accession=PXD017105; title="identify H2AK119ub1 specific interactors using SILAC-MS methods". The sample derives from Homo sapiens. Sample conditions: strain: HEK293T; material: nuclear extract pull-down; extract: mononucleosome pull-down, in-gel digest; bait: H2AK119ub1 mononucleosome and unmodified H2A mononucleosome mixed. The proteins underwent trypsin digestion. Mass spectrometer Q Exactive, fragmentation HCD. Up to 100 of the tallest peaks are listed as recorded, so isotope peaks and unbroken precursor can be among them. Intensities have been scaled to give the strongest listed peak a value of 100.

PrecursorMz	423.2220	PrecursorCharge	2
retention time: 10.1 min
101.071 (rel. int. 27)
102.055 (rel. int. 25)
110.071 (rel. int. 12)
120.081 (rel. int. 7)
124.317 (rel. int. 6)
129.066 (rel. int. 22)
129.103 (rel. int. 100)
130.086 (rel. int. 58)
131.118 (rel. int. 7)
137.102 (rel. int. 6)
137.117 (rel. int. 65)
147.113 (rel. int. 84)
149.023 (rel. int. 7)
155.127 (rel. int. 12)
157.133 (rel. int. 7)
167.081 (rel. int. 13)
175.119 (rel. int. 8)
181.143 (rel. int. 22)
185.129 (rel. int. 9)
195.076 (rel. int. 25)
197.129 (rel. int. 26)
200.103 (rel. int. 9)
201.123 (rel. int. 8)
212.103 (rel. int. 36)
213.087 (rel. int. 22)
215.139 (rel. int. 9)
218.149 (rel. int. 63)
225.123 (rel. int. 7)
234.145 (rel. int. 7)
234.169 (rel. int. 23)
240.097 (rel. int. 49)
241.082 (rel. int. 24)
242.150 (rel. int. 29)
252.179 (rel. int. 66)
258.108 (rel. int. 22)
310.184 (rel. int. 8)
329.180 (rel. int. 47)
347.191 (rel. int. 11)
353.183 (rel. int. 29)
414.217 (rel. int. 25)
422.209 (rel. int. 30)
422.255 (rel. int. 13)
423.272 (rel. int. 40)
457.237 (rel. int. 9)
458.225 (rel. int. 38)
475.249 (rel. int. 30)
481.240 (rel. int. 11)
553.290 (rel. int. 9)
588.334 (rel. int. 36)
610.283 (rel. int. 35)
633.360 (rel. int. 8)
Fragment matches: 101.071 a1 | 102.055 imm. E | 129.103 y1-H2O | 130.086 y1-NH3 | 147.113 y1 | 201.123 y2-NH3 | 218.149 y2 | 240.097 b2-H2O | 241.082 b2-NH3 | 242.150 internal LQ | 258.108 b2 | 329.180 y3-H2O | 347.191 y3 | 353.183 b3-H2O | 414.217 precursor-H2O++ | 457.237 y4-H2O | 458.225 y4-NH3 | 475.249 y4 | 481.240 b4-H2O | 588.334 y5 | 610.283 b5-H2O
Proposed sequence: QELQEAK
ID confidence: 99%
Chemical formula: C35H60N10O14; Calculated mass: 844.4290 Da; Error: +0.5 ppm; Share of listed intensity explained: 58%; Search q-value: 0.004; Protein: Nuclear mitotic apparatus protein 1 (NUMA1, Q14980); Protein's organism: Homo sapiens; Neutral mass: 844.429 Da